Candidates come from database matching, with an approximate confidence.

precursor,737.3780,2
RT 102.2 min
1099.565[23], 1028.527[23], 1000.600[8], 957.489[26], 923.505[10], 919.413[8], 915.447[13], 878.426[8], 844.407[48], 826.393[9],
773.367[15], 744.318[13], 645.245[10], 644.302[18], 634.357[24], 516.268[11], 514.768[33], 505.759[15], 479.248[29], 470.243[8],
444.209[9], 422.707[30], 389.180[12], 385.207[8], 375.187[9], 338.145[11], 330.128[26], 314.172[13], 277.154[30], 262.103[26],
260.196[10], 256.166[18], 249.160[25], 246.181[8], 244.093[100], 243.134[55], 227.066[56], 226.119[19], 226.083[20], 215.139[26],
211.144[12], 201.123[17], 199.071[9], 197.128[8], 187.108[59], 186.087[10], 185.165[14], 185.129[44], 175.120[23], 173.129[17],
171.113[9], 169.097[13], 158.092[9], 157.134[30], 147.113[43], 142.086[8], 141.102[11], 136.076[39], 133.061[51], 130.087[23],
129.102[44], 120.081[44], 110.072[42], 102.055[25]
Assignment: TVK(cm)EQEALAALEN
Probability correct: 0.75
Runners-up: something unlisted (confidence 0.25)
Precursor neutral mass: 1472.741 Da
Assigned peaks: y1 (133.06) | y2 (262.10) | y3 (375.19) | b2 (201.12) | b4 (516.27) | b6 (773.37) | b7 (844.41) | b7++ (422.71) | b8 (957.49) | b8++ (479.25) | b9 (1028.53) | b9++ (514.77) | b10 (1099.57) | y2-H2O (244.09) | b7-H2O (826.39) | b8-H2O++ (470.24) | b9-H2O++ (505.76) | a2 (173.13) | int. ALA (256.17) | int. EAL (314.17) | int. EALA (385.21) | int. K(cm)EQ (444.21) | Imm-E (102.06)

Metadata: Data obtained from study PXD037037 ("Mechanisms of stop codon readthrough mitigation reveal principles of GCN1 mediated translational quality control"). The study's record names Caenorhabditis elegans and Homo sapiens. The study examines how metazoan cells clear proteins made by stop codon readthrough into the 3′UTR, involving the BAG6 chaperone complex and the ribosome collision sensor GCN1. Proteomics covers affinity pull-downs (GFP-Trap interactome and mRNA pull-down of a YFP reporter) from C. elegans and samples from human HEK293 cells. Protein cleavage by trypsin. The fragmentation method was HCD, and the measurements were made on Q Exactive HF.